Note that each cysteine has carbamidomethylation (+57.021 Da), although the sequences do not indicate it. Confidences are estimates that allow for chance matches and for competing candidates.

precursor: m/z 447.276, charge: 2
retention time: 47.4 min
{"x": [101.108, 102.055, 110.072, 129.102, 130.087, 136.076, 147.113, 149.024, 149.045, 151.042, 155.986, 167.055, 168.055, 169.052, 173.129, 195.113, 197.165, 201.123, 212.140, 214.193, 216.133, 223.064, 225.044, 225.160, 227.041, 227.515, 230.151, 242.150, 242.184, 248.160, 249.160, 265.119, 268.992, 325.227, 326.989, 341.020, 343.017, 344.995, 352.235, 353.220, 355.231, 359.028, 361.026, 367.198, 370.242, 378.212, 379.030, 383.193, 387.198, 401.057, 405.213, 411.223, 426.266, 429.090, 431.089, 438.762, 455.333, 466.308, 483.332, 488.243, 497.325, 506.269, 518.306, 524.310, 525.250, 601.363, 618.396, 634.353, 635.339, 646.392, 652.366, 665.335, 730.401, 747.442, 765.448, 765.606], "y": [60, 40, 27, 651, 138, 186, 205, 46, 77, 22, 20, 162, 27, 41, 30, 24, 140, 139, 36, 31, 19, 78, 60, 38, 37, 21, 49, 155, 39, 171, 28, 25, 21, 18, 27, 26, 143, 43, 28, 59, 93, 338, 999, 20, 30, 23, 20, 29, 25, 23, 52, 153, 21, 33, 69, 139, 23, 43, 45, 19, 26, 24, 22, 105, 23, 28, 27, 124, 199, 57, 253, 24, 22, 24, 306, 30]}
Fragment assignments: y1+ = 147.113, y2+ = 248.160, y3+ = 411.223, y4+ = 524.310, y5+ = 652.366, y6+ = 765.448, b2+ = 242.184, b3+ = 370.242, b4+ = 483.332, b5+ = 646.392, b6+ = 747.442, y1-H2O+ = 129.102, y1-NH3+ = 130.087, y2-H2O+ = 230.151, y5-H2O+ = 634.353, y5-NH3+ = 635.339, b2-NH3+ = 225.160, b3-H2O+ = 352.235, b3-NH3+ = 353.220, a1+ = 101.108, a2+ = 214.193, a4+ = 455.333, a5+ = 618.396, precursor-NH3++ = 438.762, internal IQL = 355.231, internal QLY = 405.213, Imm-Y = 136.076
Shortlist:
* KIQLYTK (0.99)
Calculated monoisotopic mass: 892.5382 Da | Bond coverage: 6 of 6 | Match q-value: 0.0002 | From protein: Mitochondrial phosphate carrier protein 2 (PIC2, P40035) | Protein's organism: Saccharomyces cerevisiae | Measured neutral mass: 892.537 Da

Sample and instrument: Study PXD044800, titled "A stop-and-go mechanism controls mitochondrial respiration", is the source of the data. Material from Saccharomyces cerevisiae was analysed. Experimental condition: material: mitochondria. Protease used: trypsin. The instrument in this experiment was Orbitrap Exploris 480.